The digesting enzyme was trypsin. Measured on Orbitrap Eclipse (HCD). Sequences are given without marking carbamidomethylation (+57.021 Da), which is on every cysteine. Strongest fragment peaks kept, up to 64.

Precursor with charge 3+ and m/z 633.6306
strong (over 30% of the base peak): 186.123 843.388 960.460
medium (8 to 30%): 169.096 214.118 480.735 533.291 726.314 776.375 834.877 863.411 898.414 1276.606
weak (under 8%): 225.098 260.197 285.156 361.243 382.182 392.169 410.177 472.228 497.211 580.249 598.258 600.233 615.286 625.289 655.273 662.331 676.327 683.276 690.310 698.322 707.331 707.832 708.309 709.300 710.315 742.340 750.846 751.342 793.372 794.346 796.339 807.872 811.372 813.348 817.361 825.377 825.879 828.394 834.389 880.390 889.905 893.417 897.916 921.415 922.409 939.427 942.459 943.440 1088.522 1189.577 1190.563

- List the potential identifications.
  NVANSHSTQPSNEGDTIK (confidence 0.99)

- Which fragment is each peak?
  260.197 -> y2; 361.243 -> y3; 533.291 -> y5; 662.331 -> y6; 776.375 -> y7; 863.411 -> y8; 960.460 -> y9; 480.735 -> y9++; 1088.522 -> y10; 1189.577 -> y11; 1276.606 -> y12; 707.331 -> y13++; 750.846 -> y14++; 807.872 -> y15++; 843.388 -> y16++; 214.118 -> b2; 285.156 -> b3; 710.315 -> b7; 811.372 -> b8; 939.427 -> b9; 942.459 -> y9-H2O; 943.440 -> y9-NH3; 472.228 -> y9-NH3++; 698.322 -> y13-H2O++; 742.340 -> y14-NH3++; 834.389 -> y16-H2O++; 834.877 -> y16-NH3++; 794.346 -> b8-NH3; 921.415 -> b9-H2O; 922.409 -> b9-NH3; 186.123 -> a2; 225.098 -> int. SH; 410.177 -> int. ANSH; 707.832 -> y13++ isotope; 751.342 -> y14++ isotope